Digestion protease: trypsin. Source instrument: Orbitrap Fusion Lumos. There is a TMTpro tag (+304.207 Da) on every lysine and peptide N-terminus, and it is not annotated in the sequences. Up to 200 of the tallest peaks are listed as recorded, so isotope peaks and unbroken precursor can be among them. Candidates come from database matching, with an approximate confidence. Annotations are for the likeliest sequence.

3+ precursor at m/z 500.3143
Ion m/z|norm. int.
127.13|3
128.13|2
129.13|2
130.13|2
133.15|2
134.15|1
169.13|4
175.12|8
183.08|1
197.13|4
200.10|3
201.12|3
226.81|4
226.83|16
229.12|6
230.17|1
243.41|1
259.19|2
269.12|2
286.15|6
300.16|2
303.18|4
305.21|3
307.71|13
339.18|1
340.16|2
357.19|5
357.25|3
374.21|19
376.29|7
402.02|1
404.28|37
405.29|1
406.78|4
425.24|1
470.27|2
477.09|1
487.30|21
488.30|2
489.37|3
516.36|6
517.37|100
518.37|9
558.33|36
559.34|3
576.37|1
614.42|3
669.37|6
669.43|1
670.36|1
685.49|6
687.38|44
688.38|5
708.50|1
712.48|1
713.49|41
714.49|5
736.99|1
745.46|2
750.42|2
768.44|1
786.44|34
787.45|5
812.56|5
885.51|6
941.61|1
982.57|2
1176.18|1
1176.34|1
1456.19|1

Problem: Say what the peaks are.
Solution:
- y1, 175.12
- y2, 303.18
- y3, 374.21
- y4, 487.30
- y5, 558.33
- y6, 687.38
- y7, 786.44
- y8, 885.51
- y9, 982.57
- b1, 404.28
- b2, 517.37
- b3, 614.42
- b4, 713.49
- b5, 812.56
- y2-NH3, 286.15
- y3-NH3, 357.19
- y4-NH3, 470.27
- y6-H2O, 669.37
- y7-H2O, 768.44
- a1, 376.29
- a2, 489.37
- a4, 685.49
- int PV-CO, 169.13
- int PV, 197.13
- int AQ, 200.10
- int VE-CO, 201.12
- int VE, 229.12
- int VEA, 300.16
- int PVVE, 425.24
- tag ion, 305.21
- reporter ion, 127.13
- reporter ion, 128.13
- reporter ion, 129.13
- reporter ion, 130.13
- reporter ion, 133.15
- reporter ion, 134.15
- b1 iso1, 405.29
- y4 iso1, 488.30
- b2 iso1, 518.37
- y5 iso1, 559.34
- y6 iso1, 688.38
- b4 iso1, 714.49
- y7 iso1, 787.45

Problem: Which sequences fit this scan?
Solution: VIPVVEAIAQR (secure, 99%)

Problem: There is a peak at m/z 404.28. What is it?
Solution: The ion observed at m/z 404.28 is b1. It represents the first residue (V), charge 1+.